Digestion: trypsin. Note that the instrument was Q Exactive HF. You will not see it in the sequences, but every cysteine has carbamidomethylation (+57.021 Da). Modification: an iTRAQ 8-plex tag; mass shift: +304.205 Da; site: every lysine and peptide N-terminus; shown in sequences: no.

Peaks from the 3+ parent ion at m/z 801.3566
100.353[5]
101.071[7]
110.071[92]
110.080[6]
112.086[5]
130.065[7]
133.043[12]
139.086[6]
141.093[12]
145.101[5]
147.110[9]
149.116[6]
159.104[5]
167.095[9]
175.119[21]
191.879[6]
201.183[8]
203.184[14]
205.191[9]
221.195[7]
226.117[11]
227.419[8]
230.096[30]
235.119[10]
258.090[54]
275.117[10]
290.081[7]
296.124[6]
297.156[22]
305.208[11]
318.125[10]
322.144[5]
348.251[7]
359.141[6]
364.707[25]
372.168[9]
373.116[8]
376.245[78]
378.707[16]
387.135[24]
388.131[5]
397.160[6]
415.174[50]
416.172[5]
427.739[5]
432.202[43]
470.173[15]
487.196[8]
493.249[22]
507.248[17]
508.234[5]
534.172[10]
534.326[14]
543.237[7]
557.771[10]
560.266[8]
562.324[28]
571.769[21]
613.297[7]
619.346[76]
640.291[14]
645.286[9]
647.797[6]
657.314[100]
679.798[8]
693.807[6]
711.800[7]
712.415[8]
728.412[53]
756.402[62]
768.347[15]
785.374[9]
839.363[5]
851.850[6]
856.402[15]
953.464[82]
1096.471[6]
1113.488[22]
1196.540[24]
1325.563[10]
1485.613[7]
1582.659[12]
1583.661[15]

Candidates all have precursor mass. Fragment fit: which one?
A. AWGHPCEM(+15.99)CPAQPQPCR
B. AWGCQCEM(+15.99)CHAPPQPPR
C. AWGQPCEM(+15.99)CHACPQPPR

A fits best. The b and y ions that match come to 16 for A, 4 for B and 4 for C.

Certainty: 99%
Fragment annotation:
| m/z | ion |
|---|---|
| 101.071 | Q immonium |
| 110.071 | H immonium |
| 112.086 | R-NH3 immonium |
| 133.043 | C(cam) immonium |
| 175.119 | y1 |
| 226.117 | int(QP) |
| 230.096 | int(PC-CO) |
| 235.119 | int(HP) |
| 258.090 | int(PC) |
| 290.081 | int(CE) |
| 297.156 | int(PAQ) |
| 318.125 | y2-NH3 |
| 348.251 | a1 |
| 376.245 | b1 |
| 378.707 | b4²⁺ |
| 415.174 | y3-NH3 |
| 432.202 | y3 |
| 507.248 | b6²⁺ |
| 534.326 | a2 |
| 543.237 | y4-NH3 |
| 560.266 | y4 |
| 562.324 | b2 |
| 571.769 | b7²⁺ |
| 619.346 | b3 |
| 640.291 | y5-NH3 |
| 645.286 | b8²⁺ |
| 657.314 | y5 |
| 728.412 | a4 |
| 756.402 | b4 |
| 768.347 | y6-NH3 |
| 785.374 | y6 |
| 856.402 | y7 |
| 953.464 | y8 |
| 1096.471 | y9-NH3 |
| 1113.488 | y9 |
| 1325.563 | y11-CH4SO |
| 1582.659 | y13-CH4SO |
| 1583.661 | y13-CH4SO 13C |